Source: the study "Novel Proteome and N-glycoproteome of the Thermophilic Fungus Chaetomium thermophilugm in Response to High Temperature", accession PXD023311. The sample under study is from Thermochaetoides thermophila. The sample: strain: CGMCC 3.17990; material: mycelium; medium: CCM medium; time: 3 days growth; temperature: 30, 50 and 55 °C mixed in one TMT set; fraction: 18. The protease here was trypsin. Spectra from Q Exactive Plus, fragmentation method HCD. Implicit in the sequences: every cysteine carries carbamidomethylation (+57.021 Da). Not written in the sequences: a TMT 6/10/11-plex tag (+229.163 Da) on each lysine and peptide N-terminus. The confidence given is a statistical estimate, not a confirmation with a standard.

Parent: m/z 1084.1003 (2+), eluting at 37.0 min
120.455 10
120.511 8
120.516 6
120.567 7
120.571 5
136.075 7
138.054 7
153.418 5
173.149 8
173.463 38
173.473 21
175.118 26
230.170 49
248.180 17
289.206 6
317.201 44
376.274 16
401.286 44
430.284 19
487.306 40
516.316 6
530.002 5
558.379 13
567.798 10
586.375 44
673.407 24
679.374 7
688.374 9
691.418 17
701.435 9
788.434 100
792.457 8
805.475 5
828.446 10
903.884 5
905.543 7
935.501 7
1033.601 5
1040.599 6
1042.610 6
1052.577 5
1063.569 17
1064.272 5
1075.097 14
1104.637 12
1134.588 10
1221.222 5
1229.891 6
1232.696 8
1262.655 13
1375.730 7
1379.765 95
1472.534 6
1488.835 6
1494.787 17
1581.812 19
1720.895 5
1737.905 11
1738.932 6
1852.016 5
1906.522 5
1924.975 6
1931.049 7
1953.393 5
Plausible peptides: {"SIGVSN[Deamidated]FQAQLLYDLLR": "very high"}
Elemental formula: C96[13C]4H160N23[15N]O29; Theoretical neutral mass: 2166.1888 Da; Precursor mass error: -1.3 ppm; Protein's organism: Chaetomium thermophilum; Observed mass: 2166.186 Da
Peak annotations:
- 136.075: immonium Y
- 175.118: y1
- 230.170: tag ion
- 289.206: a1
- 317.201: b1
- 401.286: y3
- 430.284: b2
- 487.306: b3
- 516.316: y4
- 558.379: a4
- 586.375: b4
- 673.407: b5
- 679.374: y5
- 788.434: b6
- 792.457: y6
- 905.543: y7
- 935.501: b7
- 1033.601: y8
- 1063.569: b8
- 1075.097: prec-18^2+
- 1104.637: y9
- 1134.588: b9
- 1232.696: y10
- 1262.655: b10
- 1375.730: b11
- 1379.765: y11
- 1488.835: b12
- 1494.787: y12
- 1581.812: y13
- 1720.895: y15-17
- 1737.905: y15